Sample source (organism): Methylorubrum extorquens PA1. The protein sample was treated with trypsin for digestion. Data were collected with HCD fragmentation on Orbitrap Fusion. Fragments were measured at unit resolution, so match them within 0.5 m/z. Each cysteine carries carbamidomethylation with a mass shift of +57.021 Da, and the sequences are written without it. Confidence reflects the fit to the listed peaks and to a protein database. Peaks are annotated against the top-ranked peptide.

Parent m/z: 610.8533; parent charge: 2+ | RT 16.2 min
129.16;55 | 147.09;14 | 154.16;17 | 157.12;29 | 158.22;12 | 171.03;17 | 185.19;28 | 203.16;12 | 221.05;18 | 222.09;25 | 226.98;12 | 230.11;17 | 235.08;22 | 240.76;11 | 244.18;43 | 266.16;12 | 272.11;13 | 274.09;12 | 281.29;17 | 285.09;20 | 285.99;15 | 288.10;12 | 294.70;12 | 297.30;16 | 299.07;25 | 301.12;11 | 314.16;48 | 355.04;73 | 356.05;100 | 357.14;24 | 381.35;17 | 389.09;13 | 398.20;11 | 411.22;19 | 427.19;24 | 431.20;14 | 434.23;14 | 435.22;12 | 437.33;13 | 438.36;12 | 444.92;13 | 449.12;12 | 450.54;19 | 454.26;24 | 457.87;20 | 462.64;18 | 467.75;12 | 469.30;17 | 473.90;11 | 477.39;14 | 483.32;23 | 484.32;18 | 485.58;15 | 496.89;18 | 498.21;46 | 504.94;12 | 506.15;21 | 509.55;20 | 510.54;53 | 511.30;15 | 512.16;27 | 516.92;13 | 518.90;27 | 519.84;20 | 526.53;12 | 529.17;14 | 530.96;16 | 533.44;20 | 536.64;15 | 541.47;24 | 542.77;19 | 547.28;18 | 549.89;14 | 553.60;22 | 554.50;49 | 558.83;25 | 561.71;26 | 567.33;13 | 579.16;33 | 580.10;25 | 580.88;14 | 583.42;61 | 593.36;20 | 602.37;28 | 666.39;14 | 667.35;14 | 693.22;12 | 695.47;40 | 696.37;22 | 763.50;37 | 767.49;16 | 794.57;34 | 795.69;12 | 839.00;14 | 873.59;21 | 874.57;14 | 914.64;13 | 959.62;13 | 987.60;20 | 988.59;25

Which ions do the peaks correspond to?
147.09 y1, 244.18 y2, 381.35 y3, 695.47 y6, 794.57 y7, 554.50 y10²⁺, 185.19 b2, 314.16 b3, 427.19 b4, 129.16 y1-H2O, 157.12 a2, 696.37 y6+i, 795.69 y7+i

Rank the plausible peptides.
1) IAELVADKHPK, almost certain

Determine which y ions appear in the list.
y1, y2, y3, y6, y7 and y10.